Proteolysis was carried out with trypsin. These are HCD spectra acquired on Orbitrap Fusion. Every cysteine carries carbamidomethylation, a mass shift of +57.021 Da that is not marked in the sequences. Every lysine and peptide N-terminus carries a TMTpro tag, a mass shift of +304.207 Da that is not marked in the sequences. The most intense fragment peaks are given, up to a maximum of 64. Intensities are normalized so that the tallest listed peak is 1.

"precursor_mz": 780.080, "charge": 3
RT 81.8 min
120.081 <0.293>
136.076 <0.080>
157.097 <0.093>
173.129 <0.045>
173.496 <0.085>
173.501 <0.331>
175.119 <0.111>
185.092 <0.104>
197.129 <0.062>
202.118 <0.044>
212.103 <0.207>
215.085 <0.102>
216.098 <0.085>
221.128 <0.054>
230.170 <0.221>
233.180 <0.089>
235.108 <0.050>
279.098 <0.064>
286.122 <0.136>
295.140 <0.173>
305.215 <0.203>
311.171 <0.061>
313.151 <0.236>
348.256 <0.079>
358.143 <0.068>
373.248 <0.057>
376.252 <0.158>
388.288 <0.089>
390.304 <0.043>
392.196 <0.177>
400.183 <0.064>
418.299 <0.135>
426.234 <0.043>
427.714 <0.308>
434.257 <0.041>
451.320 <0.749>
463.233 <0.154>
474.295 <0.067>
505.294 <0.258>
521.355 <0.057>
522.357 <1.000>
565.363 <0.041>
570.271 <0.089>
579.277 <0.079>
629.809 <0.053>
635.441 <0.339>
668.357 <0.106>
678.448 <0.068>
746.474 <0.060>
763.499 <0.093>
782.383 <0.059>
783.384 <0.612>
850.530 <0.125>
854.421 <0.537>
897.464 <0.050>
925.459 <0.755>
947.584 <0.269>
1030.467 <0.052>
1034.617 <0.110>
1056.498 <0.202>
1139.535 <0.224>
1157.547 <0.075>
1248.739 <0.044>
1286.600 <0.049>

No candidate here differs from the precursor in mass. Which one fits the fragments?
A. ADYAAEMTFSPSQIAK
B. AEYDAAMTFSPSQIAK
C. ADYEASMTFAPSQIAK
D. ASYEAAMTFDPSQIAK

B.

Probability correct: 99%
Assignments: imm F 120.081, imm Y 136.076, int(SP-CO) 157.097, int(SP) 185.092, int(SQ) 216.098, int(FS) 235.108, int(YD) 279.098, int(PSQ-H2O) 295.140, whole tag 305.215, int(PSQ) 313.151, a1+ 348.256, b1+ 376.252, int(SPSQ) 400.183, int(PSQI) 426.234, y1+ 451.320, y6++ 474.295, b2+ 505.294, y2+ 522.357, y3+ 635.441, b3+ 668.357, y4-NH3+ 746.474, y4+ 763.499, b4+ 783.384, y5+ 850.530, b5+ 854.421, a6+ 897.464, b6+ 925.459, y6+ 947.584, y7+ 1034.617, b7+ 1056.498, b8-H2O+ 1139.535, b8+ 1157.547, b9-H2O+ 1286.600